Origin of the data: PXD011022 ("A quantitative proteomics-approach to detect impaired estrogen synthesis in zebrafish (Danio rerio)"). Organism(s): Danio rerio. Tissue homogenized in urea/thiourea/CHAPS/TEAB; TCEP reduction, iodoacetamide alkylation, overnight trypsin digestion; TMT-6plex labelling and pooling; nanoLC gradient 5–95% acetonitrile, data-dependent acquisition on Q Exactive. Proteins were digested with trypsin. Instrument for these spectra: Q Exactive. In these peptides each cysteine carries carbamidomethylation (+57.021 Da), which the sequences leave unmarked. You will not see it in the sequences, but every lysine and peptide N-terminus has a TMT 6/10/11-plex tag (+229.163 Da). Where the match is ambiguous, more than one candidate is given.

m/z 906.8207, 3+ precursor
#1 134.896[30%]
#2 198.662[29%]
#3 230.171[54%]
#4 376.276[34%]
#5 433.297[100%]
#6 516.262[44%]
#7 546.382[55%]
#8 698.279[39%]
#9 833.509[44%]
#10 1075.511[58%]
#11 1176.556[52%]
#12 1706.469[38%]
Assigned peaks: 376.28 y1 +K, 433.30 y2 +G, 546.38 y3 +I, 833.51 y5 +WT, 516.26 b3 +GND, 1075.51 b8, 1176.56 b9 +T, 230.17 intact tag
Matches:
- GNDIDETTTPVEATLVWTIGK (prob. 0.90)
Modifications: only the fixed ones; Mass error: -4.7 ppm; Share of listed intensity explained: 76%; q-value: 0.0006; Taxon: Danio rerio; Observed mass: 2717.440 Da; Order not shown by the fragments: G1-D3, I4-T8, P10-V16, W17-T18